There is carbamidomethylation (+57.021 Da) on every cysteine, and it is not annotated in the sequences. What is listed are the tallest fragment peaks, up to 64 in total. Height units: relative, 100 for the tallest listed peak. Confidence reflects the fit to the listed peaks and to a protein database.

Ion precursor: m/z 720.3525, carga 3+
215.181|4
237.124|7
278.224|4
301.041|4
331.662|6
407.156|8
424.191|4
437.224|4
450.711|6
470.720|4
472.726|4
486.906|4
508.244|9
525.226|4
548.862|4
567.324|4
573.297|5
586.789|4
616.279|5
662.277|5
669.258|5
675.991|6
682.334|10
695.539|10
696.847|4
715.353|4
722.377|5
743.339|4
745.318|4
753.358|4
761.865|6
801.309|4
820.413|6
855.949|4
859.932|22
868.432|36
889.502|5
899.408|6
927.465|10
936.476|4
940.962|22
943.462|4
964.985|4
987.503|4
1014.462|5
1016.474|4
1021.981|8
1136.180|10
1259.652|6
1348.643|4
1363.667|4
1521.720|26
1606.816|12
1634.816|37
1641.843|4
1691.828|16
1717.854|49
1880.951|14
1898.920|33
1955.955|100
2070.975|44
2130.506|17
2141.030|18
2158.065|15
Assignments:
525.226: y5
573.297: y11++
1259.652: y13 +GG
450.711: b8++
1014.462: b10 +GG
1363.667: b13 +LVH
682.334: b13++
1521.720: b15 +GT
1634.816: b16 +I
868.432: b17++ +T
1898.920: b18 +Y
1955.955: b19 +G
407.156: y4-NH3
508.244: y10-NH3++
331.662: b6-H2O++
1717.854: b17-H2O
859.932: b17-NH3++
1880.951: b18-H2O
940.962: b18-H2O++
1606.816: a16
Top candidate: SRYATTGYGGLVHGTITYGNA
Match confidence: 55%
Not ruled out: none in contention

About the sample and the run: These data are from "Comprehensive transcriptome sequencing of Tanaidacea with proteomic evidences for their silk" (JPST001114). The specimen is from Zeuxo ezoensis. The digestion used trypsin. Instrument: timsTOF Pro.